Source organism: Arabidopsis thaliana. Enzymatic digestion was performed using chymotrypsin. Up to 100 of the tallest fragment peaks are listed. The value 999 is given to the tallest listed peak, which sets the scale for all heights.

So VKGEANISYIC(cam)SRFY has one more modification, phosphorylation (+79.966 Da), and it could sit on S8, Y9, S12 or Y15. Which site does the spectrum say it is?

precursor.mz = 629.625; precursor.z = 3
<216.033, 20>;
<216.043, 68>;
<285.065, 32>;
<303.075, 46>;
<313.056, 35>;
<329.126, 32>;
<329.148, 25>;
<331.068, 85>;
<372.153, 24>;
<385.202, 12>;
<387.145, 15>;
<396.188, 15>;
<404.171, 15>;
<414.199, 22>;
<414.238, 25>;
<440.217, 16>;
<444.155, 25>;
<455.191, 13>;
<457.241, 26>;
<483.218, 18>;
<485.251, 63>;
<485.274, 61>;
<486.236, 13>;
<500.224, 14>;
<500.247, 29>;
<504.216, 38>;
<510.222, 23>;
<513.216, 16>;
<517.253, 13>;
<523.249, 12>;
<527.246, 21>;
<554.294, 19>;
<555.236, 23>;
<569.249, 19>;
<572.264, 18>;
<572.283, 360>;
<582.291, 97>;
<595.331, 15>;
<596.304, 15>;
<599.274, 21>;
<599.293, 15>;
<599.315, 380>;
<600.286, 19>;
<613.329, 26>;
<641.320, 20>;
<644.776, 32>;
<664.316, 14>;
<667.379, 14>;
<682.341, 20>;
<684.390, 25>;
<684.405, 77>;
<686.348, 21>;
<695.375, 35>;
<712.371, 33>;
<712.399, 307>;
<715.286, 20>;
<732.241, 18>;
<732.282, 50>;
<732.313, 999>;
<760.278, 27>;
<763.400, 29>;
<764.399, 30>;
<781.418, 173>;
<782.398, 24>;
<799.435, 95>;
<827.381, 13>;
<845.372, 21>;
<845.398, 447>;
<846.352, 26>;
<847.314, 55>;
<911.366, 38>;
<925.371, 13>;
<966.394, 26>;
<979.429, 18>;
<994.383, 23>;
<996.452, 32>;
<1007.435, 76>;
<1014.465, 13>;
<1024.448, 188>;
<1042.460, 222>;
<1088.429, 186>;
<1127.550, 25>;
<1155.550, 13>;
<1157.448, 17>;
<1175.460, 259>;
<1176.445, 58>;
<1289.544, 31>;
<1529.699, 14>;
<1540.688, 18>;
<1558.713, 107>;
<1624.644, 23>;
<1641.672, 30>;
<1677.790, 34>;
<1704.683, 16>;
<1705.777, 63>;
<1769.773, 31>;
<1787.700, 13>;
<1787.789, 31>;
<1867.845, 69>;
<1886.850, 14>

Site = Y9; peptide = VKGEANISY(ph)IC(cam)SRFY. The signal assigned to b8 at 799.435 and y7 at 1088.429 is compatible with Y9 and not with S8. A fit to y4 at 572.283, y5 at 732.313 and b9 at 1042.460 is obtained with Y9 and not with S12. Judged by y4 at 572.283, y5 at 732.313 and y6 at 845.398, the fit is to Y9 and not to Y15.

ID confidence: high
Labelled peaks: 216.043 -> immonium Y(ph) | 303.075 -> int. SY(ph)-CO | 329.148 -> y2 | 331.068 -> int. SY(ph) | 372.153 -> int. GEAN | 404.171 -> int. C(cam)SR | 414.199 -> y6-H2O^2 | 414.238 -> b4 | 444.155 -> int. ISY(ph) | 485.251 -> y3 | 485.274 -> b5 | 513.216 -> b9-NH3^2 | 517.253 -> int. IC(cam)SR | 572.283 -> y4 | 582.291 -> b6-NH3 | 599.315 -> b6 | 644.776 -> y9^2 | 684.405 -> a7 | 695.375 -> b7-NH3 | 712.399 -> b7 | 715.286 -> y5-NH3 | 732.313 -> y5 | 781.418 -> b8-H2O | 782.398 -> b8-NH3 | 799.435 -> b8 | 827.381 -> y6-H2O | 845.398 -> y6 | 1014.465 -> a9 | 1024.448 -> b9-H2O | 1042.460 -> b9 | 1088.429 -> y7 | 1127.550 -> a10 | 1155.550 -> b10 | 1157.448 -> y8-H2O | 1175.460 -> y8 | 1540.688 -> b13-H2O | 1558.713 -> b13 | 1641.672 -> y13-H2O | 1677.790 -> a14 | 1705.777 -> b14 | 1769.773 -> y14-H2O | 1787.789 -> y14 | 1886.850 -> p